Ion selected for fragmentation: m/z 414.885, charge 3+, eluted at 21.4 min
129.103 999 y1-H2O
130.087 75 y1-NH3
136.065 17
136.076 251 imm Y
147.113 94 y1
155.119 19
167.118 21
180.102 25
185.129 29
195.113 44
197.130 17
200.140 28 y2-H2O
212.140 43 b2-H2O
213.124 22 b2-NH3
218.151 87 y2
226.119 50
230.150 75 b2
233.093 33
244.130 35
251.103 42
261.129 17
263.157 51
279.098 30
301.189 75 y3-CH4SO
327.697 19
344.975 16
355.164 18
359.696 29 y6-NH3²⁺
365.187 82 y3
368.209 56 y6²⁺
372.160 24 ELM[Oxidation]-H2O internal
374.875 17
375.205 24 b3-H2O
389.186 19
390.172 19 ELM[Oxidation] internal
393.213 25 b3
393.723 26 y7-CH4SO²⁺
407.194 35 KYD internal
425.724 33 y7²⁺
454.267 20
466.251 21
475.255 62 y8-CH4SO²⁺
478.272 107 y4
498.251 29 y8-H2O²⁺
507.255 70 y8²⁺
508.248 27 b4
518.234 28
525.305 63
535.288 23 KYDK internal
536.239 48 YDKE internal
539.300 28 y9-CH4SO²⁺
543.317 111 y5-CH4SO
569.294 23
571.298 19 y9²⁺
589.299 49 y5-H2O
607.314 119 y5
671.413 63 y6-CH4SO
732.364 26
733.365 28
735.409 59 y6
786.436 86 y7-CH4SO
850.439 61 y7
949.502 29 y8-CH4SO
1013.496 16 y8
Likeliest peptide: TKYDKELM[Oxidation]AK (prob. 0.99)
Protein match: Paramyosin (MEDL_24660, A0A8S3RM96)
Taxon: Mytilus edulis
Observed mass: 1241.633 Da
Residues whose order the peaks leave open: none

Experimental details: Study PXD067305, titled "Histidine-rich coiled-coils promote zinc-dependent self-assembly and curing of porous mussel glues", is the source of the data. The biological source of the sample is Mytilus edulis. Proteolysis: trypsin. The experiment used Orbitrap Fusion as its mass spectrometer.